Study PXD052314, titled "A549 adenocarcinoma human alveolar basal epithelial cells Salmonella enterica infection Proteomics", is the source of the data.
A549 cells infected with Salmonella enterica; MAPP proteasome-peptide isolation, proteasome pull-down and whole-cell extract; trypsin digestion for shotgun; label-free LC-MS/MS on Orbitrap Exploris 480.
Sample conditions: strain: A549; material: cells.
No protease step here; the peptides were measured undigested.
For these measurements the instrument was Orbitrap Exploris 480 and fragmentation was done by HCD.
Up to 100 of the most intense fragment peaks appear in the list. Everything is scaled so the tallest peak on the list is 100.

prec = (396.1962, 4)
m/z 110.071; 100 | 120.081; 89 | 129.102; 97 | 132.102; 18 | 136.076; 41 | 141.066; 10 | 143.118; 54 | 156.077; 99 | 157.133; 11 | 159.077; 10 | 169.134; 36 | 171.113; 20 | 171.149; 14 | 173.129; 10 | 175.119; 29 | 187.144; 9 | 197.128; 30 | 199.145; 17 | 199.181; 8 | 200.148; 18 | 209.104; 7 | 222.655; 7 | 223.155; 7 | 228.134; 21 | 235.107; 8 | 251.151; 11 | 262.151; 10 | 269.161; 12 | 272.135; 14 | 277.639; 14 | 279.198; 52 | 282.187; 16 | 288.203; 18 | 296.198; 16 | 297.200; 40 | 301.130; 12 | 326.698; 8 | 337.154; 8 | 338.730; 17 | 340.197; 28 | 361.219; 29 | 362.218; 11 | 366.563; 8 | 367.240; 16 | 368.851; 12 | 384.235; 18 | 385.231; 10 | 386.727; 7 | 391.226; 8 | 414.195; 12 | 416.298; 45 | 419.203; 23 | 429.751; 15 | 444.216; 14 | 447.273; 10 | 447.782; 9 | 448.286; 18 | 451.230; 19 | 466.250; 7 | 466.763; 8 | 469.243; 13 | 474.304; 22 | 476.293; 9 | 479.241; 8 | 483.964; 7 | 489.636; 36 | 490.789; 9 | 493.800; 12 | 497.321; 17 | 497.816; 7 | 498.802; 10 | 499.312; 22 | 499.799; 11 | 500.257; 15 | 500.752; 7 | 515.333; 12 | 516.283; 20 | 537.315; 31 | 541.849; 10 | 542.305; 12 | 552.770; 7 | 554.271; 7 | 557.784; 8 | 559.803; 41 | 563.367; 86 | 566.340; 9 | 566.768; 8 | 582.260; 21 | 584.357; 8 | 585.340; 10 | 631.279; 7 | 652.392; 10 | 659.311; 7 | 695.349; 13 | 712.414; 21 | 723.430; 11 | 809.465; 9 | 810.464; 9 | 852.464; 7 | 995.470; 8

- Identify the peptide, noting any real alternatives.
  {"FRDYLHYHIKCS": 0.99}

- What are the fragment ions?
  y3: 337.154
y7^2: 444.216
y8^2: 500.752
b3: 419.203
b4: 582.260
b5: 695.349
b7: 995.470
b8^2: 566.768
y10-NH3^2: 631.279
a4: 554.271
Imm-H: 110.071
Imm-F: 120.081
Imm-Y: 136.076

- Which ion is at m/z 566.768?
  m/z 566.768, ion b8^2, the first 8 residues (FRDYLHYH), charge 2+.